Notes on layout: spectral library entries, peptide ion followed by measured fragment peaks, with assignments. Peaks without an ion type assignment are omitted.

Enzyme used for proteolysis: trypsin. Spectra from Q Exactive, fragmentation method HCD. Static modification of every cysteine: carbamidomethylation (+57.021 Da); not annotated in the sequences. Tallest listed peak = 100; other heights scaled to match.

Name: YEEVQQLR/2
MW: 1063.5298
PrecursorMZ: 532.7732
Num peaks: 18
84.045 9 immonium E-H2O
86.097 32 immonium L/I
101.071 7 immonium Q
102.055 7 immonium E
112.088 4 immonium R-NH3
136.076 100 immonium Y
175.119 31 y1
259.090 4 internal-EE
265.118 55 a2
288.203 8 y2
293.113 39 b2
416.261 12 y3
422.155 13 b3
527.292 3 y4-NH3
544.320 24 y4
643.389 27 y5
772.430 59 y6
901.474 18 y7
Reliability: 99%

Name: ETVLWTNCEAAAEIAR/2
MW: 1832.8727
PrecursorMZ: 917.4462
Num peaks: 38
159.092 16 immonium W
175.119 15 y1
201.123 6 internal-TV
213.087 20 b2-H2O
216.098 4 internal-TN
231.097 11 b2
246.156 10 y2
300.172 9 internal-LW
312.155 47 b3-H2O
330.166 42 b3
359.240 10 y3
415.258 5 a4
425.240 10 b4-H2O
443.251 18 b4
488.284 11 y4
559.322 14 y5
601.335 4 a5
611.319 11 b5-H2O
629.334 9 b5
630.356 15 y6
687.320 5 y12-H2O++
687.810 6 y12-NH3++
696.320 8 y12++
701.395 16 y7
712.365 4 b6-H2O
730.373 5 b6
744.355 4 y13-NH3++
752.860 5 y13++
830.441 14 y8
908.446 7 precursor-H2O++
990.465 22 y9
1104.510 43 y10
1188.525 6 y11-NH3
1205.559 100 y11
1373.629 4 y12-H2O
1374.613 7 y12-NH3
1391.639 69 y12
1504.714 14 y13
Reliability: 99%

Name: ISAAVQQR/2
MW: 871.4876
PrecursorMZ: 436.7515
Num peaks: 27
72.082 6 immonium V
84.045 2 immonium Q-NH3
86.097 100 immonium L/I
101.071 4 immonium Q
115.087 3 internal-AA-CO
131.081 3 internal-SA-CO
143.081 3 internal-AA
158.092 17 y1-NH3
159.076 4 internal-SA
173.128 18 a2
175.119 13 y1
183.113 11 b2-H2O
201.123 15 b2
228.134 2 internal-VQ
230.114 1 internal-SAA
254.150 10 b3-H2O
265.655 3 y4++
286.149 1 y2-NH3
299.170 2 internal-AVQ
303.177 1 y2
343.197 1 b4
431.236 9 y3
530.305 15 y4
601.341 16 y5
672.379 28 y6
741.398 2 y7-H2O
759.410 28 y7
Reliability: 99%